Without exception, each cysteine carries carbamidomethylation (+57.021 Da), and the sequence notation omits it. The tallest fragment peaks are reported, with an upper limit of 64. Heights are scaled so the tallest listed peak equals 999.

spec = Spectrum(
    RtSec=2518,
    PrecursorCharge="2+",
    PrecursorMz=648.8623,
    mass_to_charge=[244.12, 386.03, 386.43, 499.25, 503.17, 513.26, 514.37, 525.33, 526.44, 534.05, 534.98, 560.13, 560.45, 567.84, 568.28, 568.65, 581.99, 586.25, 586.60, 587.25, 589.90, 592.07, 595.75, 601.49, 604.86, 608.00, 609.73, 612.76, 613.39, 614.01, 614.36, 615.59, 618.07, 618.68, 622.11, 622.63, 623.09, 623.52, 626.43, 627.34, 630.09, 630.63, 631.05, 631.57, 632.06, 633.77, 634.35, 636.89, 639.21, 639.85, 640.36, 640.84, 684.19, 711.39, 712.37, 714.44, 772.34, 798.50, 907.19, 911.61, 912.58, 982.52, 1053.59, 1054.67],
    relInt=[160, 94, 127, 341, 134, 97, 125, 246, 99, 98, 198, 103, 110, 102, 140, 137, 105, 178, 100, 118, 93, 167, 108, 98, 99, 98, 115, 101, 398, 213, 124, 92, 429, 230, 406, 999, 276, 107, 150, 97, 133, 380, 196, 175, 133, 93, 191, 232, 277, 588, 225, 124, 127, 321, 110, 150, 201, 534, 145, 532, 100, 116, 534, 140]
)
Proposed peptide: SGQILSGEPIAPK
Assignment confidence: high
Calculated mass: 1295.7085 Da
Mass error: +1.2 ppm
Explained intensity: 33%
Cleavages seen: 6 of 12
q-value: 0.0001
Explained peaks: {"244.12": "y2", "499.25": "b5", "525.33": "y5", "526.44": "y5 13C", "568.28": "b6-18", "586.25": "b6", "639.85": "parent-18^2+", "711.39": "y7", "712.37": "y7 13C", "772.34": "b8", "798.50": "y8", "911.61": "y9", "912.58": "y9 13C", "982.52": "b10", "1053.59": "b11", "1054.67": "b11 13C"}

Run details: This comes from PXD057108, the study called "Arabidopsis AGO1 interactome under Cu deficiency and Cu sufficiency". The sample was obtained from Arabidopsis thaliana. Sample details: strain: Col-0; material: seedlings; time: 12 days growth; extract: Strep-Tactin affinity purification of TST-AGO1 complexes. Proteolytic enzyme: trypsin. Mass spectrometer: Orbitrap Fusion. Fragmentation method: CID. Fragments were measured at unit resolution, so match them within 0.5 m/z.